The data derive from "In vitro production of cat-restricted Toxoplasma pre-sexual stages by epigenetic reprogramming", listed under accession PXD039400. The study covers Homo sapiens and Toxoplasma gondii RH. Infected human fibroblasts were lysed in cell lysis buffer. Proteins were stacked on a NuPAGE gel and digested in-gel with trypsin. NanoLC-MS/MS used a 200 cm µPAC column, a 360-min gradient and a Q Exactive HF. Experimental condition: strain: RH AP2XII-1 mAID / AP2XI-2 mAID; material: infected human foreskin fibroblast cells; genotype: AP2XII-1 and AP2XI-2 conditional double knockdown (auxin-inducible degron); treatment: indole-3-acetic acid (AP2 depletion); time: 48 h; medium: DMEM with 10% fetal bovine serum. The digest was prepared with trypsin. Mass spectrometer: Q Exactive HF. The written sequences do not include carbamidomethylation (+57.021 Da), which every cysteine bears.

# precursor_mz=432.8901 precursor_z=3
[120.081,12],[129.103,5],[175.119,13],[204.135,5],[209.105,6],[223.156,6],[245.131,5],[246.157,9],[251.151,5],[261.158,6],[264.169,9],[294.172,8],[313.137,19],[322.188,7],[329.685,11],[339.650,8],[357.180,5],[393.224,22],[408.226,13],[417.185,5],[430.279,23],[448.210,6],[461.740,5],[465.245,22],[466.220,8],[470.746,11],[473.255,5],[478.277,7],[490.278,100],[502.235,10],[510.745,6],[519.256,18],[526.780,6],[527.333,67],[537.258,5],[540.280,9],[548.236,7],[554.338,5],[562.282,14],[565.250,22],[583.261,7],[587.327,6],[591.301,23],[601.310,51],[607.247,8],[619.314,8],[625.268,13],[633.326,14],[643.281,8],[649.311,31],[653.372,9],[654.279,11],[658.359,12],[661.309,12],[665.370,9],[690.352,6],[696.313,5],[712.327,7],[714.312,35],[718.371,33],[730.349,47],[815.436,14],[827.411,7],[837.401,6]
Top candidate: LENILAEPFAR with an aluminium ion in place of three protons (+23.958 Da) (unlocalised) (probable)
Protein match: asparagine--tRNA ligase (BN1205_017780, B9Q605)
Location: 508-518
Neutral mass: 1295.648 Da
Identified fragments:
120.081 → F immonium
175.119 → y1
246.157 → y2
313.137 → y5-H2O^2
357.180 → b3
393.224 → y3
461.740 → y8-H2O^2
470.746 → y8^2
473.255 → y4-NH3
490.278 → y4
519.256 → y9-NH3^2
625.268 → y5-H2O
643.281 → y5
696.313 → y6-H2O
714.312 → y6
827.411 → y7